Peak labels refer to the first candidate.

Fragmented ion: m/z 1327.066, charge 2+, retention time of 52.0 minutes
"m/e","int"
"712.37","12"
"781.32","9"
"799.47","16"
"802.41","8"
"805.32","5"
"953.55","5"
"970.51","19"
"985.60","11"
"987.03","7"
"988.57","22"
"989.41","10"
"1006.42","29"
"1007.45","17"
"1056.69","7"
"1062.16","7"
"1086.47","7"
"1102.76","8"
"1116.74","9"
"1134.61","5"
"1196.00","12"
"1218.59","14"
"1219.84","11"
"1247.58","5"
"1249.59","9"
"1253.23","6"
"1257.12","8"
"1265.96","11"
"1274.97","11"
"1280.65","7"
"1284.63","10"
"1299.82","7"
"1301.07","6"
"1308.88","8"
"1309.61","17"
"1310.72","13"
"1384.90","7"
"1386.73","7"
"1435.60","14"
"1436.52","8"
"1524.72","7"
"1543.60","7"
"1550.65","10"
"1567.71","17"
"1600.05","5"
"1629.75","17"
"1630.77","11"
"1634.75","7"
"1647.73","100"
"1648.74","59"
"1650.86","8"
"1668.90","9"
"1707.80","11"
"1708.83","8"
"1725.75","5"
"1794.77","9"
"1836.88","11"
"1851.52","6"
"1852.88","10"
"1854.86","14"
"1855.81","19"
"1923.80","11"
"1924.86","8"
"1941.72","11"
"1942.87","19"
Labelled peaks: 712.37 -> y7; 799.47 -> y8 +S; 985.60 -> y10 +GE; 1249.59 -> y12 +YT; 1435.60 -> y13 +W; 1550.65 -> y14 +D; 1647.73 -> y15 +P; 1794.77 -> y16 +F; 802.41 -> b7; 1006.42 -> b9 +GF; 1218.59 -> b11 +PD; 1567.71 -> b13 +WY; 1668.90 -> b14 +T; 1725.75 -> b15 +G; 1854.86 -> b16 +E; 1941.72 -> b17 +S; 781.32 -> y8-H2O; 1629.75 -> y15-H2O; 988.57 -> b9-H2O; 1386.73 -> b12-H2O; 1707.80 -> b15-H2O; 1836.88 -> b16-H2O; 1923.80 -> b17-H2O; 1007.45 -> b9 M+1; 1436.52 -> y13 M+1; 1630.77 -> y15-H2O M+1; 1648.74 -> y15 M+1; 1855.81 -> b16 M+1
Rank 1: EKAEDQTGFPDWYTGESPTYSGTS, 99%
PTMs: none | Theoretical neutral mass: 2652.1140 Da | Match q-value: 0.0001 | From protein: Uncharacterized protein (Tb05.30H13.670, Q57VB2) | Residues: 289-312 | Measured neutral mass: 2652.117 Da

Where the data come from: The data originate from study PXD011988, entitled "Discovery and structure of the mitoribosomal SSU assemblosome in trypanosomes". The specimen is from Trypanosoma brucei brucei TREU927. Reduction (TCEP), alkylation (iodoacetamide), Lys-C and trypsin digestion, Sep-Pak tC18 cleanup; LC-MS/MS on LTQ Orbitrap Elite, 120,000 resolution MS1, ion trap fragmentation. Sample details: strain: TREU927; material: affinity-purified mitoribosomal small subunit assembly intermediate. Digestion was done with trypsin. Instrument for these spectra: LTQ Orbitrap Elite. The fragment scans are low resolution (about ±0.5 m/z).